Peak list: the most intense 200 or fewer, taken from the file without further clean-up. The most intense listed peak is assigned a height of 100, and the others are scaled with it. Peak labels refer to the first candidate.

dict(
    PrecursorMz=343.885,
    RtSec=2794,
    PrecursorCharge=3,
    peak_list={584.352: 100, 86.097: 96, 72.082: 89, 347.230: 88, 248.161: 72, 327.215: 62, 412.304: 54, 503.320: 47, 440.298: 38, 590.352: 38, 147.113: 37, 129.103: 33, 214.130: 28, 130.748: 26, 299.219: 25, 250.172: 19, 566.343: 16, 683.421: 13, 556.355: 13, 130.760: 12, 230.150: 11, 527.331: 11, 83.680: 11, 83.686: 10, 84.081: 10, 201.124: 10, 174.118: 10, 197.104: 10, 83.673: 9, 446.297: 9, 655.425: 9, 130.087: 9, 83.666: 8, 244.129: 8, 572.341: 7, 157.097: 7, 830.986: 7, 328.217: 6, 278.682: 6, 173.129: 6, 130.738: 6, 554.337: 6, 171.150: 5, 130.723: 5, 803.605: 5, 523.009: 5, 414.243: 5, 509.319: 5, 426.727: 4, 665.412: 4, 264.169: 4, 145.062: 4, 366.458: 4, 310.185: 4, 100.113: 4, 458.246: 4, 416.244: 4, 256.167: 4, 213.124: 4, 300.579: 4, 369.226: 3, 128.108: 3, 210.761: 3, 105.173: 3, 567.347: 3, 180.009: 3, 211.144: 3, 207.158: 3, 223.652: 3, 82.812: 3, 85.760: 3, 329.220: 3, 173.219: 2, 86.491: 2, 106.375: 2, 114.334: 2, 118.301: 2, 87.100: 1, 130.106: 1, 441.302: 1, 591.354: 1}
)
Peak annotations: 72.082 = immonium V | 84.081 = immonium K-NH3 | 86.097 = immonium L/I | 87.100 = immonium L/I iso1 | 129.103 = y(1)-H2O+ | 130.087 = y(1)-NH3+ | 130.106 = y(1)-H2O+ iso1 | 145.062 = internal SG | 147.113 = y(1)+ | 157.097 = internal GV | 173.129 = internal LS-CO | 174.118 = y(3)++ | 197.104 = b(2)-NH3+ | 201.124 = internal LS | 214.130 = b(2)+ | 223.652 = y(4)++ | 230.150 = y(2)-H2O+ | 244.129 = internal SGV | 248.161 = y(2)+ | 256.167 = internal GVV | 264.169 = b(5)++ | 299.219 = a(3)+ | 310.185 = b(3)-NH3+ | 327.215 = b(3)+ | 328.217 = b(3)+ iso1 | 329.220 = y(3)-H2O+ | 347.230 = y(3)+ | 412.304 = a(4)+ | 440.298 = b(4)+ | 441.302 = b(4)+ iso1 | 446.297 = y(4)+ | 503.320 = y(5)+ | 509.319 = b(5)-H2O+ | 527.331 = b(5)+ | 556.355 = a(6)+ | 566.343 = b(6)-H2O+ | 567.347 = b(6)-H2O+ iso1 | 572.341 = y(6)-H2O+ | 584.352 = b(6)+ | 590.352 = y(6)+ | 591.354 = y(6)+ iso1 | 655.425 = a(7)+ | 665.412 = b(7)-H2O+ | 683.421 = b(7)+
Possible peptides:
1. GRILSGVVTK: 0.99
Modifications: none; Chemical formula: C45H84N14O13; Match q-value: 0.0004; Source protein: Small ribosomal subunit protein uS17 (RPS11, P62280); Organism: Homo sapiens; Neutral mass: 1028.633 Da

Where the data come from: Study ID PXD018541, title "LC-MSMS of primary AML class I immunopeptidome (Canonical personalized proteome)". In terms of species, the sample is from Homo sapiens. A protease was not used on the sample before the peptides were measured. Mass spectrometer used: Q Exactive HF.